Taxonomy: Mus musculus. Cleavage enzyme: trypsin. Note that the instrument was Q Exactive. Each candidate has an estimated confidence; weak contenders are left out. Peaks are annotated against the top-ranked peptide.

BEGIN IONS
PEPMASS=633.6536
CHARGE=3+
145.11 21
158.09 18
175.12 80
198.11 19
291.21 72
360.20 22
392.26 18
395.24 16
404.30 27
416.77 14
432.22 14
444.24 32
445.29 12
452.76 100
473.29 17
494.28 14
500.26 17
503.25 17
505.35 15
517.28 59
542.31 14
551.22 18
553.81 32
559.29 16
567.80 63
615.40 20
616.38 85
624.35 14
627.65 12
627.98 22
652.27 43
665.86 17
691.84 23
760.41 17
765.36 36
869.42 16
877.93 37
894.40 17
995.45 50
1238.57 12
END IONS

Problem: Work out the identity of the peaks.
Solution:
175.12 → y1 +R
551.22 → y4 +C[Carbamidomethyl]SE
652.27 → y5 +T
765.36 → y6 +I
894.40 → y7 +E
995.45 → y8 +T
691.84 → y10++ +K[iTRAQ4plex]D
517.28 → b3 +[iTRAQ4plex]-RTD
395.24 → b4++ +K[iTRAQ4plex]
452.76 → b5++ +D
567.80 → b7++ +TE
624.35 → b8++ +I
158.09 → y1-NH3
500.26 → b3-NH3
444.24 → b5-NH3++
494.28 → b6-H2O++
559.29 → b7-NH3++
665.86 → b9-H2O++
627.65 → precursor-H2O+++
627.98 → precursor-NH3+++
145.11 → intact tag

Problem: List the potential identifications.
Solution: [iTRAQ4plex]-RTDK[iTRAQ4plex]DTEITC[Carbamidomethyl]SER (confident)

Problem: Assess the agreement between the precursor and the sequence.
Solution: The calculated m/z comes out at 633.6542, for an error of -0.9 ppm.

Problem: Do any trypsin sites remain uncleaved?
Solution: Count: 2. Location: after R1 and K4.